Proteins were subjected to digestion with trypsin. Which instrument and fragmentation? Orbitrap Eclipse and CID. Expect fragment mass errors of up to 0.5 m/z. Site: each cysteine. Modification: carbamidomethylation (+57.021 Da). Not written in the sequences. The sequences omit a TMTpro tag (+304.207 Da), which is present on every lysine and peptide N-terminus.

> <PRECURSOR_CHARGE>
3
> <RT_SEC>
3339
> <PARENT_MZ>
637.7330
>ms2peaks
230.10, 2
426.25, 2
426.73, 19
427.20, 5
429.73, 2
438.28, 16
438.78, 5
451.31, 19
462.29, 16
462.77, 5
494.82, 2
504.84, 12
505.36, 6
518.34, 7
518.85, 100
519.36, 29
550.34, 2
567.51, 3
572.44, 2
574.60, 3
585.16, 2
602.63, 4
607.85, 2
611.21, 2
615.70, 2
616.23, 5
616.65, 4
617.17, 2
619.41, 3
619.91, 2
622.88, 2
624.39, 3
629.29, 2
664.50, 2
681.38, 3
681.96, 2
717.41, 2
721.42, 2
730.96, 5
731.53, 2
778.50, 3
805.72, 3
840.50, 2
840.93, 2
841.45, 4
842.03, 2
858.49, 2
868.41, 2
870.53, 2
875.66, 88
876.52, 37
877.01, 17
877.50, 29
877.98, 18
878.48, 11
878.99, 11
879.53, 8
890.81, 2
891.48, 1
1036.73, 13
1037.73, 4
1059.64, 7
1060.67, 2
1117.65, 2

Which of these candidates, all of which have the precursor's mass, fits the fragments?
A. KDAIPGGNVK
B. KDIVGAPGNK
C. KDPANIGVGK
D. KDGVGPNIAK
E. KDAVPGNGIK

A, which is KDAIPGGNVK. The matched b and y ions number 17 for A, 5 for B, 9 for C, 5 for D and 6 for E.

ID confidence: almost certain, 99%
Assignments: b2^2 = 426.73; y6^2 = 438.28; y1 = 451.31; b3^2 = 462.29; y7^2 = 494.82; b4^2 = 518.85; y2 = 550.34; b5^2 = 567.51; b7^2 = 624.39; b8^2 = 681.38; y4 = 721.42; b9^2 = 730.96; y5 = 778.50; y6 = 875.66; y6 iso1 = 876.52; b4 = 1036.73; b4 iso1 = 1037.73; y8 = 1059.64; y8 iso1 = 1060.67